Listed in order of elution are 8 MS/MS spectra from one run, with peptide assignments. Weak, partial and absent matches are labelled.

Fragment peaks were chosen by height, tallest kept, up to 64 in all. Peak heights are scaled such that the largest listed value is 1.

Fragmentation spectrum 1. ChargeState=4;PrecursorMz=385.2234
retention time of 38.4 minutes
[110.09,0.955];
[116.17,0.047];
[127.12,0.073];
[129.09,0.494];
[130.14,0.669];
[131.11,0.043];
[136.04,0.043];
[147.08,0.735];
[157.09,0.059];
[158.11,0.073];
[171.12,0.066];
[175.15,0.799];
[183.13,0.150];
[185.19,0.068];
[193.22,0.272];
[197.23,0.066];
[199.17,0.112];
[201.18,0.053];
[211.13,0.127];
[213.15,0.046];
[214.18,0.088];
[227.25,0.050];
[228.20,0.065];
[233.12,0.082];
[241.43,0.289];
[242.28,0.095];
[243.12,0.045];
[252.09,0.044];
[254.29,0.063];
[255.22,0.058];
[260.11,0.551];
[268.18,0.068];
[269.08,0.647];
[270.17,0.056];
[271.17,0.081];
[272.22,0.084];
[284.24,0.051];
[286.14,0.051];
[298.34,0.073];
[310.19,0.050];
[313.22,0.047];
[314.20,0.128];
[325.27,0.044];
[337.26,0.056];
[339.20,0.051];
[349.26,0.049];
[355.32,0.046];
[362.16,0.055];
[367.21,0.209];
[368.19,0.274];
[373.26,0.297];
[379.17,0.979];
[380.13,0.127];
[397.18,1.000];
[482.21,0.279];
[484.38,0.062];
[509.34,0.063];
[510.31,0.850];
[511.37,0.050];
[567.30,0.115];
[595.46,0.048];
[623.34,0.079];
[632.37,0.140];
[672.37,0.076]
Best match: EYSGKKVLDAVSLK at M+1 (99%)
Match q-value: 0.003
Peak labels:
129.09	y1-H2O
136.04	immonium Y
147.08	y1
260.11	y2
373.26	y7²⁺
397.18	b7²⁺
632.37	y6

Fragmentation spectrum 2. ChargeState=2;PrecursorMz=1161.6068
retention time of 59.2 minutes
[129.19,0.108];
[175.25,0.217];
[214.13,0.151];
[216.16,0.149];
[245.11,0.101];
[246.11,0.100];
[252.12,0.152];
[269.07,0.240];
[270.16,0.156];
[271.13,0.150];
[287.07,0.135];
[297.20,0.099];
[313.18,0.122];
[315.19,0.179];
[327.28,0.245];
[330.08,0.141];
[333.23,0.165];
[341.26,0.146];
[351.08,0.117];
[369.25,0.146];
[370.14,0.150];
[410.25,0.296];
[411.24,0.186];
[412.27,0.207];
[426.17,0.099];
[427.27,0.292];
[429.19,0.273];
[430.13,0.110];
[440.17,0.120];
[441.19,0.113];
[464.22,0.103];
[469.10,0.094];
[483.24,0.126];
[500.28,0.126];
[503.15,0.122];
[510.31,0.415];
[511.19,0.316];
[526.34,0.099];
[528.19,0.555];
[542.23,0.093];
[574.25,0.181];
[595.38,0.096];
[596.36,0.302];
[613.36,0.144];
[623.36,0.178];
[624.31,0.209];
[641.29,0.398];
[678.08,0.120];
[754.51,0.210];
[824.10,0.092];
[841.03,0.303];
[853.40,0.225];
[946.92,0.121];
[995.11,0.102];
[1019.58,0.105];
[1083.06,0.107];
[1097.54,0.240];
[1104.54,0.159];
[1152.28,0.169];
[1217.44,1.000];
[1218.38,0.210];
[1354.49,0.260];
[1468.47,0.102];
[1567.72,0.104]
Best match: SAGVNVIIVNHPTNTTEAGISAR at M+1 (85%)
From protein: Putative thymidylate kinase (SPN3US_0100, G5DEJ3)
Location: 28-50
Organism: Salmonella phage
Peak labels:
175.25	y1
216.16	b3
287.07	a4
297.20	b4-H2O
315.19	b4
333.23	y3
412.27	b5-NH3
429.19	b5
430.13	b5 13C
500.28	a6
503.15	y5
510.31	b6-H2O
528.19	b6
574.25	y6
613.36	a7
623.36	b7-H2O
624.31	b7-NH3
641.29	b7
678.08	y13²⁺
754.51	b8
841.03	y16²⁺
853.40	b9
946.92	y18²⁺
995.11	b20²⁺ or y19-H2O²⁺
1019.58	y10
1104.54	b11
1152.28	precursor-H2O²⁺
1217.44	y12
1218.38	y12 13C
1354.49	y13
1468.47	y14
1567.72	y15

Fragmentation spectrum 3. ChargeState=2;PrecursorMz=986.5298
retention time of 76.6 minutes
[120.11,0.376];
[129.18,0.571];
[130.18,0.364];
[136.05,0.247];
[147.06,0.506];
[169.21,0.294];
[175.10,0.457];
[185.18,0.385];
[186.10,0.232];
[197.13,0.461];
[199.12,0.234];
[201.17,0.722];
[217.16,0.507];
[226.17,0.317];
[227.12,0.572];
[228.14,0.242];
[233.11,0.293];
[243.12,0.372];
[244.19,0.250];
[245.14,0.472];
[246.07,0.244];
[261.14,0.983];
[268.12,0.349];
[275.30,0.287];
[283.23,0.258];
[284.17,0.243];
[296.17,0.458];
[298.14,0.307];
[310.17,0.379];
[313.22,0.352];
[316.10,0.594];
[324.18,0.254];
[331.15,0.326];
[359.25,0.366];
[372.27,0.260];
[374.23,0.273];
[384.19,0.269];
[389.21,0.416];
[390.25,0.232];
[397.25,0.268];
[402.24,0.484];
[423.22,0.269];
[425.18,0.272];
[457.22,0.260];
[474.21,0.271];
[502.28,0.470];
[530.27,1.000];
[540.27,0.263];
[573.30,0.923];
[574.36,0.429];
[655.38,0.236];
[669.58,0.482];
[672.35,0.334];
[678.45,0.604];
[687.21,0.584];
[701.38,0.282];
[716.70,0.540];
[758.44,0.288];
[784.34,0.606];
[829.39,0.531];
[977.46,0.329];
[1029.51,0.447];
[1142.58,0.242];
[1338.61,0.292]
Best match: MEFPEPVISIAVEPK[+57.0215]TK (70%)
Peak labels:
120.11	immonium F
147.06	y1
233.11	a2
243.12	b2-H2O
261.14	b2
530.27	y4
758.44	y6
829.39	y7
977.46	precursor-H2O²⁺
1029.51	y9
1142.58	y10
1338.61	y12

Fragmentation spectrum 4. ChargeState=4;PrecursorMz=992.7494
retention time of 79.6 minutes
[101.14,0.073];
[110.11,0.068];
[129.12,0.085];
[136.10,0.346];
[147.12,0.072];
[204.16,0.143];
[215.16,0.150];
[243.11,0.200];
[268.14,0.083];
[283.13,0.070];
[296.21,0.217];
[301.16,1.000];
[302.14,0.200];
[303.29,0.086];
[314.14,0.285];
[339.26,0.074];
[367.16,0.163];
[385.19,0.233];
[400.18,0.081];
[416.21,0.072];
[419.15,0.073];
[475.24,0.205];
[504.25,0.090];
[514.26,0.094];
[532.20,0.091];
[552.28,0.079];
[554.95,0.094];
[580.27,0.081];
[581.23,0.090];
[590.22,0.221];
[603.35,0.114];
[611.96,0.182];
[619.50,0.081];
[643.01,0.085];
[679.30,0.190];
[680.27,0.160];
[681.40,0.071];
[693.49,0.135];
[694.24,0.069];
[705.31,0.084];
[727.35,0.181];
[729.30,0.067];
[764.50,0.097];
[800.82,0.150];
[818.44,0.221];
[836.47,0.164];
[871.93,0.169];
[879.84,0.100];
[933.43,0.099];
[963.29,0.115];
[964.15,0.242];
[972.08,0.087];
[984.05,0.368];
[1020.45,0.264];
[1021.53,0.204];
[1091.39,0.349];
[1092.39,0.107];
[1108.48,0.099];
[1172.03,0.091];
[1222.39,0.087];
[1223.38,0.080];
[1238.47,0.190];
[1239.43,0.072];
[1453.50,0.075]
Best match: AGQWHVNDAENYLQNADDPAHIALRPSAISLAQ[+0.9840]VPGK (70%)
Peak labels:
101.14	a2
110.11	immonium H
129.12	b2 or y1-H2O
136.10	immonium Y
147.12	y1
204.16	y2
283.13	y3-H2O
301.16	y3
400.18	y4
552.28	a5
554.95	b10²⁺
580.27	b5
611.96	b11²⁺
679.30	b6
693.49	b12²⁺
964.15	y19²⁺ or b17²⁺
1091.39	b10-NH3 or y31-H2O³⁺
1108.48	b10
1172.03	y23²⁺
1222.39	b11
1223.38	b11 13C

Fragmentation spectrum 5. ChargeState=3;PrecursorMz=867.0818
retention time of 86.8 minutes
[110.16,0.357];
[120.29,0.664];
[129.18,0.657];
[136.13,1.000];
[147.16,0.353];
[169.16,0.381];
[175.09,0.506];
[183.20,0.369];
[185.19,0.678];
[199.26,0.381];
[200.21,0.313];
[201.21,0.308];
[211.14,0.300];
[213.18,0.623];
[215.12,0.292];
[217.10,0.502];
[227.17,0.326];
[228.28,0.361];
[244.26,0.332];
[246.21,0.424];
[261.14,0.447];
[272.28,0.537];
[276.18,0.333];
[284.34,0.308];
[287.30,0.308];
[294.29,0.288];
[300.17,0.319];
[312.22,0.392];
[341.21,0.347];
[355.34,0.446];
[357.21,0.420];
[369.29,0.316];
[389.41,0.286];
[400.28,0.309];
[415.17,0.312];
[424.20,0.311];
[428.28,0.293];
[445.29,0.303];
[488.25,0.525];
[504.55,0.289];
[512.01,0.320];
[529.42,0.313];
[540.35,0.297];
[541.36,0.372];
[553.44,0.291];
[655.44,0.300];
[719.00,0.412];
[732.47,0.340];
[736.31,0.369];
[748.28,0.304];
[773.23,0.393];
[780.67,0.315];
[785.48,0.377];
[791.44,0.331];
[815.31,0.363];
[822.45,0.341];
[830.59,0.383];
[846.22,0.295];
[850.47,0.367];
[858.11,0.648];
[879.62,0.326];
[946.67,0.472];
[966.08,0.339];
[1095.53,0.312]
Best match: MIAEMHQDFDALN[+0.9840]ILRPDSEPR (55%) / MIAEMHQ[+0.9840]DFDALNILRPDSEPR (20%)
The doubt is over which residue is modified.
Peak labels, assuming the first:
110.16	immonium H
120.29	immonium F
175.09	y1
217.10	a2
272.28	y2
357.21	b6²⁺
445.29	b4
488.25	y4
822.45	y14²⁺

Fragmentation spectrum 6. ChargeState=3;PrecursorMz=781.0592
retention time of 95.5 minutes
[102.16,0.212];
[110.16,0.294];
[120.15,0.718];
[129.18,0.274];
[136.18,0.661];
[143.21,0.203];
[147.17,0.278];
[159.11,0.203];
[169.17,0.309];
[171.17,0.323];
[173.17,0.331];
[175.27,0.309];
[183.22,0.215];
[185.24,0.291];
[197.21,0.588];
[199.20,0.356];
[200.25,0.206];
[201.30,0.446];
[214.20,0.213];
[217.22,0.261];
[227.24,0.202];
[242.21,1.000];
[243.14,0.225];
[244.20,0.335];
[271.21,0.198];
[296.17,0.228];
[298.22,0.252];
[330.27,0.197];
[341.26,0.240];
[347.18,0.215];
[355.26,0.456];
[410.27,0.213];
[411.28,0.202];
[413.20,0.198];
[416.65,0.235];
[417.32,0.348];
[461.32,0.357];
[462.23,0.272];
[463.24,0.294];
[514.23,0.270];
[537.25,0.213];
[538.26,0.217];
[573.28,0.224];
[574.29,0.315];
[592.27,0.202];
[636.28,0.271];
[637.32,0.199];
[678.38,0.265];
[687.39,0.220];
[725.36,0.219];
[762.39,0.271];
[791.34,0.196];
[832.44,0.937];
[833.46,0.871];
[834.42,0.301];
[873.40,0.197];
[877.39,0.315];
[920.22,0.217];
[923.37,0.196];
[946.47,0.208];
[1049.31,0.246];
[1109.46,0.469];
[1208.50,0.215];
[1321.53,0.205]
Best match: PTEGEYNEEFSLLPVVNYLK (90%)
Precursor error: +1.4 ppm
Peak labels:
120.15	immonium F
129.18	y1-H2O
136.18	immonium Y
147.17	y1
171.17	a2
199.20	b2
242.21	y2-H2O
514.23	b5
537.25	y4
573.28	y10²⁺
636.28	y5
791.34	b7
832.44	y7
920.22	b8
1049.31	b9

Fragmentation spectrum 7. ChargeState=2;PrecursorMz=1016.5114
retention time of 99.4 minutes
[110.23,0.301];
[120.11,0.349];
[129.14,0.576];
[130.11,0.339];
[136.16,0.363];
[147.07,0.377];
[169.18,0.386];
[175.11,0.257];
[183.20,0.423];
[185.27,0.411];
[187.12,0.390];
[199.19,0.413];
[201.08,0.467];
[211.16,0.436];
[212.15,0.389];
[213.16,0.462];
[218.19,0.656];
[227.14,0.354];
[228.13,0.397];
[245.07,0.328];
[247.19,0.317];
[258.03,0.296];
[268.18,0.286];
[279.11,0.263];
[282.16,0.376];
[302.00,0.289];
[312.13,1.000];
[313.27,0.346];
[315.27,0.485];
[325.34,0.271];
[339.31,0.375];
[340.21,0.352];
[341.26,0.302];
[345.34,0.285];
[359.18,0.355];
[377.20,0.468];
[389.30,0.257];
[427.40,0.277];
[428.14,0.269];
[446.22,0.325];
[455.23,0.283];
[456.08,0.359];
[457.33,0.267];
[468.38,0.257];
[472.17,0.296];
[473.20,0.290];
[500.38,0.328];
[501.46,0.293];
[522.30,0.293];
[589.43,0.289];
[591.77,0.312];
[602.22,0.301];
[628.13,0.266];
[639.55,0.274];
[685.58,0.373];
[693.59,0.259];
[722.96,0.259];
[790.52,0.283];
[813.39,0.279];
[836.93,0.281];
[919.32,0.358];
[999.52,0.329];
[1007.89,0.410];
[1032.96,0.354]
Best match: DRVEDATLVLSVGDDVEAK at M+1 (20%) / DR[+0.9840]VEDATLVLSVGDDVEAK (5%)
The 1 Da shift has two readings: isotope or deamidation.
Peak labels, assuming the first:
129.14	y1-H2O
147.07	y1
218.19	y2
428.14	y4-H2O
446.22	y4
472.17	a4
500.38	b4
919.32	y9
999.52	b9

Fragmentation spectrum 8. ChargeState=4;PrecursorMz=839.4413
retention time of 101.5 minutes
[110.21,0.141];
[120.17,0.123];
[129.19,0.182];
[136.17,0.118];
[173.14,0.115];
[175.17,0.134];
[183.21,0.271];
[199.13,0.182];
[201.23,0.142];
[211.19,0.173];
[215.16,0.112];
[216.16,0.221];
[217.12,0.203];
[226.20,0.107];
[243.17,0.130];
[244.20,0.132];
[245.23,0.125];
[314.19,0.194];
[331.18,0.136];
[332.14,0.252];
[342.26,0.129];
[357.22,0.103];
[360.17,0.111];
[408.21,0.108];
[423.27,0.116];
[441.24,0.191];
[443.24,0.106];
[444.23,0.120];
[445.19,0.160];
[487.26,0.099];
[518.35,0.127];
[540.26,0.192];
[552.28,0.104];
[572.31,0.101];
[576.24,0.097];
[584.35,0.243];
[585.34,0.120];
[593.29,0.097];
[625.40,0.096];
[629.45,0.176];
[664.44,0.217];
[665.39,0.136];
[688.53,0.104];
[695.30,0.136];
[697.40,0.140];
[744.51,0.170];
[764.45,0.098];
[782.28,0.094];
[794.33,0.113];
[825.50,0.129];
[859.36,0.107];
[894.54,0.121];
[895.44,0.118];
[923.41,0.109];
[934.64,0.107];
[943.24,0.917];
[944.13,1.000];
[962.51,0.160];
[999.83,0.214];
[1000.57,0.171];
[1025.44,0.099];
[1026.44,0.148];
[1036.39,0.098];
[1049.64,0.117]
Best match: N[+0.9840]TDIMIEPTLEVIPNSVSSITHHQLPAALGR (75%) / NTDIMIEPTLEVIPN[+0.9840]SVSSITHHQLPAALGR (15%)
The doubt is over which residue is modified.
From protein: Uncharacterized protein (SPN3US_0031, G5DEC4)
Location: 401-431
Organism: Salmonella phage
Peak labels, assuming the first:
110.21	immonium H
173.14	y3²⁺
175.17	y1
215.16	y2-NH3
244.20	y5²⁺
332.14	b3
445.19	b4
487.26	y5
576.24	b5
584.35	y6
585.34	y6 13C
697.40	y7
744.51	y14²⁺
825.50	y8
894.54	y17²⁺
943.24	y18²⁺
962.51	y9
999.83	y19²⁺

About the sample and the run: organism=Salmonella phage SPN3US. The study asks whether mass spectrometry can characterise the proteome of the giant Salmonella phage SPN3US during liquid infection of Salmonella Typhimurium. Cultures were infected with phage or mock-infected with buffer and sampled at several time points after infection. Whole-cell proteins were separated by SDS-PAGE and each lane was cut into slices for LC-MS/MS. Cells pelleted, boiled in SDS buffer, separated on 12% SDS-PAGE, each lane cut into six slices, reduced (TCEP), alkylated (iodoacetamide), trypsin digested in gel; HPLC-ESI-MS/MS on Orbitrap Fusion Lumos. Recorded for this sample: material: cells; medium: M9CA medium with glucose. Enzyme: trypsin. What were the spectra measured on? Orbitrap Fusion Lumos. Low-resolution MS/MS; allow 0.5 m/z on fragment masses.